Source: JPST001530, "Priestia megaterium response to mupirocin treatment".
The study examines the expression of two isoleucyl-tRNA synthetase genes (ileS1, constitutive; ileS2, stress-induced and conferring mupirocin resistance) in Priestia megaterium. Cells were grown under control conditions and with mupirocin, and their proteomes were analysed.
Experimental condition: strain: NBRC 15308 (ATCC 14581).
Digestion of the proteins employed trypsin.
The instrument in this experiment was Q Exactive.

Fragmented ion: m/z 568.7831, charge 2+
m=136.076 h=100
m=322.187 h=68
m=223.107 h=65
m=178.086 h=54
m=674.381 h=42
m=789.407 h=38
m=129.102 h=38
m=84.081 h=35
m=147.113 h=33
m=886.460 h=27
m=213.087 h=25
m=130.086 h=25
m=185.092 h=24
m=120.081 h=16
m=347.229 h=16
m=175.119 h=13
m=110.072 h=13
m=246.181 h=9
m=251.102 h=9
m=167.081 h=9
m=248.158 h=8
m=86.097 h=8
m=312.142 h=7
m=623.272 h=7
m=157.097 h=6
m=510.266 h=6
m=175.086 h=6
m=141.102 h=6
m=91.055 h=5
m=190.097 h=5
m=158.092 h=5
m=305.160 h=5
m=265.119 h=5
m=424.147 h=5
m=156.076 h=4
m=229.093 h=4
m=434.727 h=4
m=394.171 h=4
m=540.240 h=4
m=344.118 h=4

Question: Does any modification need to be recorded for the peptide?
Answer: Negative.

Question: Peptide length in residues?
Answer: Its length is 11 residues.

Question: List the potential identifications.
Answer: {"YSPDGGNVTVK": 0.99}

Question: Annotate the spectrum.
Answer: 136.076 is immonium Y; 223.107 is a2; 674.381 is y7; 789.407 is y8; 129.102 is y1-H2O; 84.081 is immonium K-NH3; 147.113 is y1; 886.460 is y9; 213.087 is internal PD; 130.086 is y1-NH3; 185.092 is internal SP; 347.229 is y3; 246.181 is y2; 251.102 is b2; 167.081 is internal SP-H2O; 157.097 is internal SP-CO; 229.093 is internal GGN; 434.727 is y9-H2O++; 540.240 is internal PDGGNV; 344.118 is internal DGGN

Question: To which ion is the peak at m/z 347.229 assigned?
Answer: Peak at m/z 347.229, assigned y3: the last 3 residues (TVK), charge 1+.

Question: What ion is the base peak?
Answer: m/z 136.076 is labelled immonium Y, which refers to the immonium ion of tyrosine.